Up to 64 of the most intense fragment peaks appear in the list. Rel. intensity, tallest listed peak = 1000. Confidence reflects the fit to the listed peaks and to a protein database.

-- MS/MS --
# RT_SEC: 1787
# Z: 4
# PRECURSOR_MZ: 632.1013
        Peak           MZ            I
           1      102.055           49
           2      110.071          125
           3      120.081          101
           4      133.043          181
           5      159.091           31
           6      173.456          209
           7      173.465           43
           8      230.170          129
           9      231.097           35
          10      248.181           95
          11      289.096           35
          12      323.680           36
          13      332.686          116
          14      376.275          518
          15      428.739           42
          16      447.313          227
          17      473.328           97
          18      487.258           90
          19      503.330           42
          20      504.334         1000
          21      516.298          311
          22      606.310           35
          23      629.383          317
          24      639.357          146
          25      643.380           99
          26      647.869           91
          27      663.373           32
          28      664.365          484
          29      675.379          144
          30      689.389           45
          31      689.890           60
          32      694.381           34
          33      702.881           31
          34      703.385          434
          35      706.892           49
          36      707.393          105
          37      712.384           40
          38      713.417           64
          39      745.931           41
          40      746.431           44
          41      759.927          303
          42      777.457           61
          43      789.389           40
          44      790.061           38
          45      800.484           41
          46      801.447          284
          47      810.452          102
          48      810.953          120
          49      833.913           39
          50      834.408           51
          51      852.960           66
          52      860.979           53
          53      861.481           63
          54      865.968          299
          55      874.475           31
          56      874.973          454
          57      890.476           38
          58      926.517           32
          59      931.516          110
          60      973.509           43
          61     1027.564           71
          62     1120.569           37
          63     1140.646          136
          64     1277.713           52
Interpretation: [TMT6plex]-ASQLPAETLHQITELC[Carbamidomethyl]GAK[TMT6plex] (near certain)
Modified residues: a TMT 6/10/11-plex tag on the N-terminus, carbamidomethylation on C16 and a TMT 6/10/11-plex tag on K19
Elemental formula: C104[13C]8H187N27[15N]2O34S
Calculated monoisotopic mass: 2524.3725 Da
Matched intensity: 74%
Cleavages seen: 14 of 18
Protein match: RalBP1-associated Eps domain-containing protein 2 (REPS2, Q8NFH8)
Position in protein: 81-99
Precursor neutral mass: 2524.376 Da
Residues whose order the peaks leave open: A1-Q3, P5-E7
Matched peaks:
- 102.055: imm. E
- 110.071: imm. H
- 133.043: imm. C(cam)
- 230.170: whole tag
- 231.097: internal-ET
- 289.096: internal-C[Carbamidomethyl]GA
- 332.686: y4^2
- 376.275: y1
- 447.313: y2
- 504.334: y3
- 516.298: b3
- 629.383: b4
- 639.357: b10^2
- 664.365: y4
- 694.381: b11-H2O^2
- 703.385: b11^2
- 759.927: b12^2
- 777.457: y5
- 801.447: b13-H2O^2
- 810.452: b13^2
- 810.953: b13^2 M+1
- 865.968: b14-H2O^2
- 874.973: b14^2
- 926.517: b7
- 931.516: b15^2
- 1027.564: b8
- 1140.646: b9
- 1277.713: b10

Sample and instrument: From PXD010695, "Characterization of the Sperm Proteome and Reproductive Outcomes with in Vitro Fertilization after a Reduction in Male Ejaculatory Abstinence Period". The biological source of the sample is Homo sapiens. The sample: material: sperm from semen; clinical group: normal. The proteins underwent trypsin digestion. Fragmentation by HCD; spectra measured on Orbitrap Fusion.